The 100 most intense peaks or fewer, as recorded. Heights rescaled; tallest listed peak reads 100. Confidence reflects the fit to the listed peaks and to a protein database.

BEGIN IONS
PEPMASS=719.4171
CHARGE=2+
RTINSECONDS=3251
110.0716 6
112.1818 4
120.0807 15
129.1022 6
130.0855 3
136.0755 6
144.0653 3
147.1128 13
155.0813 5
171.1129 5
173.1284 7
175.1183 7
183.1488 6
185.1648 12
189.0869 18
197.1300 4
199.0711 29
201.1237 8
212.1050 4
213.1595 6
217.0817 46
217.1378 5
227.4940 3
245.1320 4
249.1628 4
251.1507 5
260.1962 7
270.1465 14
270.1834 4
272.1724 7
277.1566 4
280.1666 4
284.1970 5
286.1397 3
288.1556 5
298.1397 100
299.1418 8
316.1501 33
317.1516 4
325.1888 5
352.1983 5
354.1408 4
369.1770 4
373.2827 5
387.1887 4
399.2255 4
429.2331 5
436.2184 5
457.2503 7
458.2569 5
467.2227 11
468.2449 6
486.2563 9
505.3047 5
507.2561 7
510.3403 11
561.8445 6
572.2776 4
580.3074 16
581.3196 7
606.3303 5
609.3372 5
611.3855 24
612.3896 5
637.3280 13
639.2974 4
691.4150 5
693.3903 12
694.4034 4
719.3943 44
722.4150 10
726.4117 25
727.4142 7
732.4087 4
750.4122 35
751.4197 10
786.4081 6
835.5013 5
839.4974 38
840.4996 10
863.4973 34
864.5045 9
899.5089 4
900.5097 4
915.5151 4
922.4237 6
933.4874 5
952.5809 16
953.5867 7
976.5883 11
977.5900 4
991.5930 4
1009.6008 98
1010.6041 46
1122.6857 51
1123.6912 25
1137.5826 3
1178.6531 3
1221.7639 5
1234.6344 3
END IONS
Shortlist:
* DTVLGLLDTHLIK (secure, 99%)
Modified residues: none
Formula: C65H112N16O20
Intensity explained: 65%
Backbone bonds with an ion: 11 of 12
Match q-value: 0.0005
Taxon: Bos taurus
Stretches of unproven order: D1-T2
Fragment matches:
imm. H: 110.0716
y1-H2O: 129.1022
y1-NH3: 130.0855
y1: 147.1128
internal-LG: 171.1129
internal-TV-CO: 173.1284
internal-VL-CO: 185.1648
a2: 189.0869
b2-H2O: 199.0711
internal-TV: 201.1237
internal-VL: 213.1595
b2: 217.0817
internal-HL: 251.1507
y2: 260.1962
internal-LGL: 284.1970
a3: 288.1556
b3-H2O: 298.1397
b3-H2O isotope: 299.1418
b3: 316.1501
b3 isotope: 317.1516
internal-THL: 352.1983
internal-DTH: 354.1408
y3: 373.2827
internal-GLLD: 399.2255
b4: 429.2331
a5: 458.2569
internal-LDTH: 467.2227
b5-H2O: 468.2449
b5: 486.2563
y9 2+: 505.3047
y4: 510.3403
y10 2+: 561.8445
y5: 611.3855
y5 isotope: 612.3896
y6: 726.4117
y6 isotope: 727.4142
y7: 839.4974
y7 isotope: 840.4996
y8: 952.5809
y8 isotope: 953.5867
y9-H2O: 991.5930
y9: 1009.6008
y9 isotope: 1010.6041
y10: 1122.6857
y10 isotope: 1123.6912
y11: 1221.7639

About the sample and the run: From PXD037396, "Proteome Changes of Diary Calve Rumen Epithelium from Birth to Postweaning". Sample source (organism): Bos taurus. The sample: strain: Holstein; material: rumen epithelium. The digestion used trypsin. Acquisition: HCD on Q Exactive HF.